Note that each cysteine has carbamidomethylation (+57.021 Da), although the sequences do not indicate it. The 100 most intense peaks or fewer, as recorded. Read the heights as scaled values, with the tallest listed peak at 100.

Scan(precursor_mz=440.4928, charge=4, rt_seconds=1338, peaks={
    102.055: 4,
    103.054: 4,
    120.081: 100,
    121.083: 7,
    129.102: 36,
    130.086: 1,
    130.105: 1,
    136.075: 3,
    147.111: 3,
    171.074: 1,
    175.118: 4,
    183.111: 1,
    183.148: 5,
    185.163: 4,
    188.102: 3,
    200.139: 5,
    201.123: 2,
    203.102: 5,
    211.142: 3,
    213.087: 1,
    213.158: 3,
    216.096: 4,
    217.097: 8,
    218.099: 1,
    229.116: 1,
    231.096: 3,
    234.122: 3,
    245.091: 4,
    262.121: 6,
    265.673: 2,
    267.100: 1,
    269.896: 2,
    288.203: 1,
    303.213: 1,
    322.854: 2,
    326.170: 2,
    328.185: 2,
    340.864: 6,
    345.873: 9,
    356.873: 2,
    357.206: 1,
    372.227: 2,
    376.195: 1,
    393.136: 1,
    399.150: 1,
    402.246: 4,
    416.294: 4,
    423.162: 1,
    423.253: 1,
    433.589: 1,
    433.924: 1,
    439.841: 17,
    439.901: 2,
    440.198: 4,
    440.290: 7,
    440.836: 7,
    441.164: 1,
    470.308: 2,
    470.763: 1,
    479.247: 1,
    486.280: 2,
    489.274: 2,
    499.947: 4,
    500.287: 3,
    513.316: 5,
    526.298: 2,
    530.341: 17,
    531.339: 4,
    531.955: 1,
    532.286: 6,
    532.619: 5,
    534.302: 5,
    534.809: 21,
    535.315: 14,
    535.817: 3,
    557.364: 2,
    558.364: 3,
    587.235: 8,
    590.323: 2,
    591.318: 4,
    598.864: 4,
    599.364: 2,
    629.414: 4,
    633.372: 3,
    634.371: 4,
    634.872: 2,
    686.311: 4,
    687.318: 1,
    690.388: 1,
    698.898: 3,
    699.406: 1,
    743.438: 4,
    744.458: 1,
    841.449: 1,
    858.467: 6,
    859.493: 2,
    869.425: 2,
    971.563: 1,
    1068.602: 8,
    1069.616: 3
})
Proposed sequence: FNTEAKPLDNVNIRK, probability 99%
Modifications: none
Error: -0.2 ppm
Matched intensity: 65%
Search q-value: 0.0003
Protein: Oligopeptide-binding protein OppA (oppA, P24141)
Protein positions: 305-319
Observed mass: 1757.942 Da
Order taken from the database: F1-N2
Fragment matches:
m/z 102.055: imm(E)
m/z 120.081: imm(F)
m/z 121.083: imm(F) isotope
m/z 129.102: y1-18
m/z 130.086: y1-17
m/z 130.105: y1-18 isotope
m/z 147.111: y1
m/z 183.148: int PL-28
m/z 188.102: int NT-28
m/z 200.139: y3-17^2+
m/z 201.123: int LD-28
m/z 203.102: int TE-28
m/z 211.142: int PL
m/z 213.087: int TE-18
m/z 216.096: int NT
m/z 229.116: int LD
m/z 231.096: int TE
m/z 234.122: a2
m/z 245.091: b2-17
m/z 262.121: b2
m/z 265.673: y4^2+
m/z 303.213: y2
m/z 326.170: int PLD
m/z 356.873: y9^3+
m/z 357.206: y9^3+ isotope
m/z 372.227: y6^2+
m/z 416.294: y3
m/z 423.253: y11^3+
m/z 486.280: y8^2+
m/z 499.947: y13^3+
m/z 513.316: y4-17
m/z 526.298: y9-17^2+
m/z 530.341: y4
m/z 534.809: y9^2+
m/z 535.315: y9^2+ isotope
m/z 535.817: y9^2+ 2nd isotope
m/z 598.864: y10^2+
m/z 599.364: y10^2+ isotope
m/z 629.414: y5
m/z 634.371: y11^2+
m/z 634.872: y11^2+ isotope
m/z 690.388: y12-17^2+
m/z 698.898: y12^2+
m/z 743.438: y6
m/z 841.449: y7-17
m/z 858.467: y7
m/z 971.563: y8
m/z 1068.602: y9

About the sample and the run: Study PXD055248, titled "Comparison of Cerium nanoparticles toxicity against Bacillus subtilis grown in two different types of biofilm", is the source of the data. Sample: Bacillus subtilis. Sample details: strain: NCIB3610. The proteins had been digested by trypsin. Recorded on Q Exactive.